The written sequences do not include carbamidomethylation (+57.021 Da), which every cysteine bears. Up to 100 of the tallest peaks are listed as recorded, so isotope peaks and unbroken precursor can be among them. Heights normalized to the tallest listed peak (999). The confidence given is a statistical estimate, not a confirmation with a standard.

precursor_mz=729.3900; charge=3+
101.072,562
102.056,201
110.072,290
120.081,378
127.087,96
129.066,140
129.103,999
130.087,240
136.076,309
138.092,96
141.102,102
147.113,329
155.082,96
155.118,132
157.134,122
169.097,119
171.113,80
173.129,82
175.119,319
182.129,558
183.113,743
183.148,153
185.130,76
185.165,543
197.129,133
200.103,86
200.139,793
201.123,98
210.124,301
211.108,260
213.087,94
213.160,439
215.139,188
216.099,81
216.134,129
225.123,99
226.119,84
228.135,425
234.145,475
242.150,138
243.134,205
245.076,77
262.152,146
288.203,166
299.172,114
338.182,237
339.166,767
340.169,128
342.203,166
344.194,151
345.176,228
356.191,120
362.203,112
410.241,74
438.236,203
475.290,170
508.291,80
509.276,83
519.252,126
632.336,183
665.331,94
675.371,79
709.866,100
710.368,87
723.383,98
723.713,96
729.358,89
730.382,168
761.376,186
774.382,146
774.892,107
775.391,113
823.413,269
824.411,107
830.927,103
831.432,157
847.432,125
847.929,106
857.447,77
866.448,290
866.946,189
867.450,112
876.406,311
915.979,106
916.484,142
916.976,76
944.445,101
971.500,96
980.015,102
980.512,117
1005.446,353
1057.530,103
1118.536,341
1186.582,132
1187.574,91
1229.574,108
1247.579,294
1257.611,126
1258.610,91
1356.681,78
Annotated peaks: 101.072 a1; 102.056 immonium E; 129.103 y1-H2O; 130.087 y1-NH3; 147.113 y1; 200.139 a2; 210.124 b2-H2O; 211.108 b2-NH3; 216.134 y2-H2O; 228.135 b2; 234.145 y2; 299.172 int. QVA; 338.182 y6^2+; 339.166 b3-NH3; 340.169 b3-NH3 isotope; 344.194 y3-H2O; 345.176 y3-NH3; 356.191 b3; 362.203 y3; 438.236 y8^2+; 475.290 y4; 508.291 b5-H2O; 509.276 b5-NH3; 675.371 y6; 709.866 y13^2+; 710.368 y13^2+ isotope; 723.383 precursor-H2O^3+; 723.713 precursor-H2O^3+ isotope; 774.382 y14^2+; 830.927 y15^2+; 831.432 y15^2+ isotope; 847.432 b16-H2O^2+; 847.929 b16-H2O^2+ isotope; 857.447 y8-H2O; 866.448 y16^2+; 866.946 y16^2+ isotope; 867.450 y16^2+ 2nd isotope; 915.979 y17^2+; 916.484 y17^2+ isotope; 971.500 y18-NH3^2+; 980.015 y18^2+; 980.512 y18^2+ isotope
Potential peptides: {"QVQVALETAQRSAEAELQSK": "90%"}
Theoretical neutral mass: 2185.1339 Da
Bonds covered: 12 of 19
Protein match: Plectin (PLEC, Q15149)
Organism: Homo sapiens

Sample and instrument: Species of origin: Homo sapiens. The proteins had been digested by trypsin. How were the ions fragmented? By HCD.